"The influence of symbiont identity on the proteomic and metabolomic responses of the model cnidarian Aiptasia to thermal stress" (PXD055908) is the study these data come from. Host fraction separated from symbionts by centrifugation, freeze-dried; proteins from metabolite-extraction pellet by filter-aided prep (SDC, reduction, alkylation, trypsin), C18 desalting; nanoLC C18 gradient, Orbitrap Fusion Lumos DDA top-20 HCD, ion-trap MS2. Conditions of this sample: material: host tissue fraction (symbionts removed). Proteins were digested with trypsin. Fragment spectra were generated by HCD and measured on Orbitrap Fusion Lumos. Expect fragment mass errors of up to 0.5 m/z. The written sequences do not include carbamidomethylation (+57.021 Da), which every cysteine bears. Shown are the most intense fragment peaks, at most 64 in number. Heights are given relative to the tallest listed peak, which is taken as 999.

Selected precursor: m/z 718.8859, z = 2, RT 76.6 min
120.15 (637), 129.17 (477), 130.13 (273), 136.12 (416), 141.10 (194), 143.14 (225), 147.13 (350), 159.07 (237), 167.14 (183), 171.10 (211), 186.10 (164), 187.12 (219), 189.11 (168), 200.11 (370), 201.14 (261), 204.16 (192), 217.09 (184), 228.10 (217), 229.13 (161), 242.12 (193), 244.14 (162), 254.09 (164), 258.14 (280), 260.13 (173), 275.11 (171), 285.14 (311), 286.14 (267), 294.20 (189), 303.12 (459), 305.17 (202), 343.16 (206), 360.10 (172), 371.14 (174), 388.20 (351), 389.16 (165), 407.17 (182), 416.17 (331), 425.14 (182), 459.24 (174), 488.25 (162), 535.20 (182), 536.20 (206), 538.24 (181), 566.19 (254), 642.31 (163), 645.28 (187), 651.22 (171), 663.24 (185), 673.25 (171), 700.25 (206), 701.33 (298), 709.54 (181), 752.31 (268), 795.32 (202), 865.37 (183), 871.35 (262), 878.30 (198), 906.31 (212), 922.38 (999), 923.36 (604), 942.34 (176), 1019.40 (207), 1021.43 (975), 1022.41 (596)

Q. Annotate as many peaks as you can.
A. 147.13 = y1+, 260.13 = y2+, 407.17 = y3+, 536.20 = y4+, 651.22 = y5+, 752.31 = y6+, 865.37 = y7+, 922.38 = y8+, 1021.43 = y9+, 189.11 = b2+, 303.12 = b3+, 416.17 = b4+, 242.12 = y2-H2O+, 171.10 = b2-H2O+, 285.14 = b3-H2O+, 275.11 = a3+, 388.20 = a4+, 120.15 = imm. F, 923.36 = y8+ iso1, 1022.41 = y9+ iso1

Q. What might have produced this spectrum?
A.
1) STNIVGLTDEFIK 99%

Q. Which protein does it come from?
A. Acidic leucine-rich nuclear phosphoprotein 32 family member A (A0A913Y9R4), residues 27 to 39.

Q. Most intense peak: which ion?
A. The ion y8+ gives the peak at m/z 922.38; it corresponds to the last 8 residues (GLTDEFIK), charge 1+.

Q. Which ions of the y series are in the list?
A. y1, y2, y3, y4, y5, y6, y7, y8 and y9.